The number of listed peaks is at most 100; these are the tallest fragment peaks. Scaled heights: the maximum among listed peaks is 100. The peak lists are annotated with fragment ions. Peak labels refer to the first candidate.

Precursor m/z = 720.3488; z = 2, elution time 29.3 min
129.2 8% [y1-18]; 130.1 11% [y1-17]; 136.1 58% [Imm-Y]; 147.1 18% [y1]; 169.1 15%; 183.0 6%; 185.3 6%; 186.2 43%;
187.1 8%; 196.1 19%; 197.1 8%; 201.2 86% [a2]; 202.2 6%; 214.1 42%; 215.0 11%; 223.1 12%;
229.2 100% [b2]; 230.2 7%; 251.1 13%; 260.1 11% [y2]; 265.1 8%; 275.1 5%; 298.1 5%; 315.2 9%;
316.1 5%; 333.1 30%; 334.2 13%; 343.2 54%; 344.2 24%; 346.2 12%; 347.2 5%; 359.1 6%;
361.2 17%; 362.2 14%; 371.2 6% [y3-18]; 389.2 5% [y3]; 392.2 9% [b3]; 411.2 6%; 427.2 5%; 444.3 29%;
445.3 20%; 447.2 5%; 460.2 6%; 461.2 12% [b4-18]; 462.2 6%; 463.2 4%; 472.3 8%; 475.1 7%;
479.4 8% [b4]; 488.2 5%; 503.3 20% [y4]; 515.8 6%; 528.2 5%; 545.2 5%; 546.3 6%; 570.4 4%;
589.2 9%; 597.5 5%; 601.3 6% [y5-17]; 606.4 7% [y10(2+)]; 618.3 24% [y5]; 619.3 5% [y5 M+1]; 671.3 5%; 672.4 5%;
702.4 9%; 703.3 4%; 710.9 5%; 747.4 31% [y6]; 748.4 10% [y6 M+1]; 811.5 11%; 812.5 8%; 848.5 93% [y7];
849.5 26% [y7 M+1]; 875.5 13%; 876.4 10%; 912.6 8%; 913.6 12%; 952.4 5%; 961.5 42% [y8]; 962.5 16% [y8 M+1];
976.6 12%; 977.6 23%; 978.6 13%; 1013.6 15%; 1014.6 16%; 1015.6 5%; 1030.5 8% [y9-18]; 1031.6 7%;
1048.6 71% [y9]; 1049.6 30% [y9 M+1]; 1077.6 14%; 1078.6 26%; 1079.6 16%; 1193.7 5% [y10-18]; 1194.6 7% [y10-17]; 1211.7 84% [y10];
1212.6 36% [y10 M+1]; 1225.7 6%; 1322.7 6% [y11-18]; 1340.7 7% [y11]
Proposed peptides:
- VEYSLTEDNELK (prob. 99%)
Modified residues: none; Precursor mass error: +0.2 ppm; Intensity explained: 52%; Bonds covered: 11 of 11; From protein: Aldose 1-epimerase (Ccel_1431, B8I1I7); Taxon: Ruminiclostridium cellulolyticum; Residues whose order the peaks leave open: none

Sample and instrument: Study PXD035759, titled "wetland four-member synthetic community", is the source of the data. Cell pellets lysed in SDS/DTT buffer at 60 °C, TCA/acetone precipitation, filter-aided sample preparation with Trypsin/LysC digestion; 2D-LC-MS/MS, label-free, on an Orbitrap instrument. Recorded for this sample: organism: Ruminiclostridium cellulolyticum + Desulfovibrio vulgaris + Methanospirillum hungatei + Methanosaeta concilii; strain: H10 + Hildenborough + JF-1 + GP6; material: cells (quad-culture cell pellet); medium: modified VM medium with 10 g/L cellulose. The digestion used trypsin. MS/MS on LTQ Orbitrap Elite, fragmentation by HCD. Fragment m/z values are accurate only to about 0.5.